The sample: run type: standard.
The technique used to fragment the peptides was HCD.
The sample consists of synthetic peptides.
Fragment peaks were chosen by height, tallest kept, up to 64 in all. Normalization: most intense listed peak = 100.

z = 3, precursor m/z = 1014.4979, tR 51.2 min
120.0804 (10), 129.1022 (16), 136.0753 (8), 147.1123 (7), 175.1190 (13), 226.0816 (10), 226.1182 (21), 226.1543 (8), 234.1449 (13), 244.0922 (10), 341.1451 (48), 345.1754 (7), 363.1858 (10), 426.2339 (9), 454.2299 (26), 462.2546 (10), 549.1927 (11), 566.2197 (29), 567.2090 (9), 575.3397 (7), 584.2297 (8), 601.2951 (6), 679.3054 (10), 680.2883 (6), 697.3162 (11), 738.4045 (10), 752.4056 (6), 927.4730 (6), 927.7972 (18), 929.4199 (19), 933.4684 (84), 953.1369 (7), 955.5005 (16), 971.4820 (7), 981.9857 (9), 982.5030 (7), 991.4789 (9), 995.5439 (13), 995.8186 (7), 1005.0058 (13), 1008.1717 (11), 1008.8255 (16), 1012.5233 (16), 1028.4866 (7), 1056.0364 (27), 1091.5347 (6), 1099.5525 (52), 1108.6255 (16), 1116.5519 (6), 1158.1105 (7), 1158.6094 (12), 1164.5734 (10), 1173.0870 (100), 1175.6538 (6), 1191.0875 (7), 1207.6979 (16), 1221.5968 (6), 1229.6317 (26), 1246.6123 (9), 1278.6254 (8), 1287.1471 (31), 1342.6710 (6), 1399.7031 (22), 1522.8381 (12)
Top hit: ENPQDIFSSNGGC(+57.02)LSDIVIEKYLVESK, high, 99%
Elemental formula: C132H209N33O47S
Monoisotopic mass: 3040.4699 Da
Mass error: +0.6 ppm
Bond coverage: 20 of 26
Measured neutral mass: 3040.472 Da
Fragment ions: y1 at 147.11, y2 at 234.14, y3 at 363.19, y4 at 462.25, y5 at 575.34, y6 at 738.40, y8 at 995.54, y9 at 1108.63, y10 at 1207.70, y13 at 1522.84, y17(2+) at 955.50, y18(2+) at 1012.52, y19(2+) at 1056.04, y20(2+) at 1099.55, y21(2+) at 1173.09, y22(2+) at 1229.63, y23(2+) at 1287.15, y25(2+) at 1399.70, y25(3+) at 933.47, y26(3+) at 971.48, b2 at 244.09, b3 at 341.15, b5 at 584.23, b6 at 697.32, y1-H2O at 129.10, y3-H2O at 345.18, y21-NH3(2+) at 1164.57, y23-NH3(2+) at 1278.63, y24-NH3(2+) at 1342.67, b2-H2O at 226.08, b5-H2O at 566.22, b5-NH3 at 567.21, b6-H2O at 679.31, b6-NH3 at 680.29, precursor-NH3(3+) at 1008.83, int PQ at 226.12, int PQDI at 454.23, int PQDIF at 601.30, immonium F at 120.08, immonium Y at 136.08